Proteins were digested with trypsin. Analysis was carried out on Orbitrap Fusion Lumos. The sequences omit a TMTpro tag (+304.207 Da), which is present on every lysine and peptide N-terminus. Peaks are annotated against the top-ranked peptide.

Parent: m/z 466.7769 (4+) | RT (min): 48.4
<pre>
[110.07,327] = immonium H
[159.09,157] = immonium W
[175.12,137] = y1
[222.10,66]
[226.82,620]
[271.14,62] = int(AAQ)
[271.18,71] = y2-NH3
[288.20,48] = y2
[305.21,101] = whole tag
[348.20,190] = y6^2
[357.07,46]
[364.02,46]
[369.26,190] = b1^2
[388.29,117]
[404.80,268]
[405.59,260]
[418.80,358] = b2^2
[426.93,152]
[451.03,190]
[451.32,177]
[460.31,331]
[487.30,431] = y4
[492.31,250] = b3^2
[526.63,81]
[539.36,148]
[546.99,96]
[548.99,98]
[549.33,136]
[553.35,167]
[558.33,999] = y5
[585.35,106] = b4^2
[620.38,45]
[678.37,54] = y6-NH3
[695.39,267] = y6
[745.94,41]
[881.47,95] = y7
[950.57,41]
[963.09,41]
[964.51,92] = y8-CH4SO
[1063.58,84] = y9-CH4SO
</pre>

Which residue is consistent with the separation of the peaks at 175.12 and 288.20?
The gap equals 113.08 and corresponds to leucine or isoleucine (L/I), which has a residue mass of 113.08.

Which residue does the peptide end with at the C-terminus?
Arginine, R.

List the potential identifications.
KVM[Oxidation]WHAAQIR
Certainty: 0.99

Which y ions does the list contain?
y1, y2, y4, y5, y6 and y7.

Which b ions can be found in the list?
b1, b2, b3 and b4.

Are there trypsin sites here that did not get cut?
Missed after K1; count 1.